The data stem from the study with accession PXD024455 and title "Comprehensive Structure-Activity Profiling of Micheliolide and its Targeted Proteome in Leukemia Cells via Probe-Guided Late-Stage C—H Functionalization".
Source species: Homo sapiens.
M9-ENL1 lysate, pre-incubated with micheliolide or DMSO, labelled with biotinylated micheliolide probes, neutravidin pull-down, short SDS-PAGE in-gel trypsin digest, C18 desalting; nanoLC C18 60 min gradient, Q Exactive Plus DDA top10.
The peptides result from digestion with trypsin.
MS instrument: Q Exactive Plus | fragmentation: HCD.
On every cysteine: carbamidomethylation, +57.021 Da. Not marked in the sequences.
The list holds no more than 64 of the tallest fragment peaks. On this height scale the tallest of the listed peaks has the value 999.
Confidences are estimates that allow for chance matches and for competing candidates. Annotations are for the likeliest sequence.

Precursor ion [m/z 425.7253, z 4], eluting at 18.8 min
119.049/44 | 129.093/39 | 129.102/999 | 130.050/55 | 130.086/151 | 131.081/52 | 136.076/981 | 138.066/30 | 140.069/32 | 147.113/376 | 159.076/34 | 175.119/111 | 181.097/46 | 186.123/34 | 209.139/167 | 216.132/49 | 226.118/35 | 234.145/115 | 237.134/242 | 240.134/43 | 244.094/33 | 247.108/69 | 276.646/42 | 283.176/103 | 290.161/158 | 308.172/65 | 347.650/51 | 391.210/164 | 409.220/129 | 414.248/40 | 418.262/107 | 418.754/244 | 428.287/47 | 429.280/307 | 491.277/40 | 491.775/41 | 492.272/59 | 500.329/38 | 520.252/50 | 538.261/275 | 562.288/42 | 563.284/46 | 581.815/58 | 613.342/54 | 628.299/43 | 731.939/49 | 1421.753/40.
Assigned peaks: 147.113: y1 +K, 429.280: y4 +PGK, 581.815: y10 2+, 237.134: b2 +HV, 308.172: b3 +A, 409.220: b4 +T, 538.261: b5 +E, 129.102: y1-H2O, 130.086: y1-NH3, 491.277: y9-H2O 2+, 491.775: y9-NH3 2+, 290.161: b3-H2O, 391.210: b4-H2O, 520.252: b5-H2O, 209.139: a2, 186.123: int GK, 226.118: int APG, 244.094: int EN, 283.176: int PGK, 136.076: imm(Y)
Candidate: HVATEYQENKAPGKK
Assignment confidence: confident
Could also be: n/a
Mods: none
Calculated mass: 1698.8689 Da
Precursor mass error: +1.9 ppm
Backbone bonds with an ion: 6 of 14
Source protein: Chromosome-associated kinesin KIF4A (KIF4A, O95239)
Protein positions: 1195-1209
Organism: Homo sapiens
Order taken from the database: H1-V2, Y6-A11, P12-K14